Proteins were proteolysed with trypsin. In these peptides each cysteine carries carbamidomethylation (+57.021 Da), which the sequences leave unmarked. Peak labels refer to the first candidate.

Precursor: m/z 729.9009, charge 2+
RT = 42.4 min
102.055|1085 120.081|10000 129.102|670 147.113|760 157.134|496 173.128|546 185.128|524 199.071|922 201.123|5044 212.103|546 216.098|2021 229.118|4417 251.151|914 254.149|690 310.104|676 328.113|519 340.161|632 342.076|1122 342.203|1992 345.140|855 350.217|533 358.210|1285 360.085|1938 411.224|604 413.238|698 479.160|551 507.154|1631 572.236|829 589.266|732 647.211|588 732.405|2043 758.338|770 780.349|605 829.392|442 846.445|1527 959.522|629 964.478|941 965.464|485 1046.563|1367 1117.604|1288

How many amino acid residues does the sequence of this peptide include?
Residue count: 13.

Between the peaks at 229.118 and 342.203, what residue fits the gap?
Here the gap is 113.085, a match for leucine or isoleucine (L/I) with its residue mass of 113.084.

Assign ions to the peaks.
147.11,y_1 +K
732.41,y_6
846.45,y_7 +N
959.52,y_8 +I
1046.56,y_9 +S
1117.60,y_10 +A
229.12,b_2 +DL
342.20,b_3 +L
413.24,b_4 +A
129.10,y_1-H2O
201.12,a_2
157.13,internal LA-CO
185.13,internal LA
212.10,internal NP
340.16,internal PNQ
120.08,imm. F

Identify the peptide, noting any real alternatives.
DLLASINPNQFVK
Certainty: high
Other candidates: none found

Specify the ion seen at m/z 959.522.
The peak at m/z 959.522 comes from y_8, that is, the last 8 residues (INPNQFVK), charge 1+.